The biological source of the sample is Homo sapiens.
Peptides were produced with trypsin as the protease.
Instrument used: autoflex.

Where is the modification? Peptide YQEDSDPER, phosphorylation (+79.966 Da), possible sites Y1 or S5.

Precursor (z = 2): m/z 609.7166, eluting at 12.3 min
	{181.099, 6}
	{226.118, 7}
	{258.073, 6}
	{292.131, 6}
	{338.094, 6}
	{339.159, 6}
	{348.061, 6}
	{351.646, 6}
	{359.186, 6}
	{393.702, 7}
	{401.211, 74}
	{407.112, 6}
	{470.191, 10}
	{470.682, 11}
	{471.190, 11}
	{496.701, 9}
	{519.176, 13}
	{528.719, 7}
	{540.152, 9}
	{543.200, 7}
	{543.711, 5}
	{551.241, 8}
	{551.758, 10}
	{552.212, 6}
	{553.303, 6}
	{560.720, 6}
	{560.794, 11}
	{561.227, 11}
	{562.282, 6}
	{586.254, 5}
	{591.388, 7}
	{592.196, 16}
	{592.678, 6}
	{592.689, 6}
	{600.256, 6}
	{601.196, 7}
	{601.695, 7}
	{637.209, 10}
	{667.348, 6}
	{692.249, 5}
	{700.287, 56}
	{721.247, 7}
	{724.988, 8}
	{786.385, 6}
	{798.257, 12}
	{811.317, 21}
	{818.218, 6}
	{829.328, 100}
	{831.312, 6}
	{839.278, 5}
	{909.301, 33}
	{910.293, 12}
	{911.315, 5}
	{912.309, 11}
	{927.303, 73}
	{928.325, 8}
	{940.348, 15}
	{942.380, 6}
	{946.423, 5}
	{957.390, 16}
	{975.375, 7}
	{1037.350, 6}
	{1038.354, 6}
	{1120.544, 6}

Ion evidence (y6 at 798.257 and y7 at 927.303) fits S5, not Y1. The modification is located at S5, i.e. YQEDS[+79.9663]DPER.

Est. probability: 99%
What each peak is:
401.211  y3 +PER
798.257  y6 +DS[+79.9663]D
927.303  y7 +E
818.218  b6
700.287  y6-H3PO4
829.328  y7-H3PO4
957.390  y8-H3PO4
1037.350  y8-H2O
601.196  p-NH3²⁺
601.695  p-NH3²⁺+i
1038.354  y8-H2O+i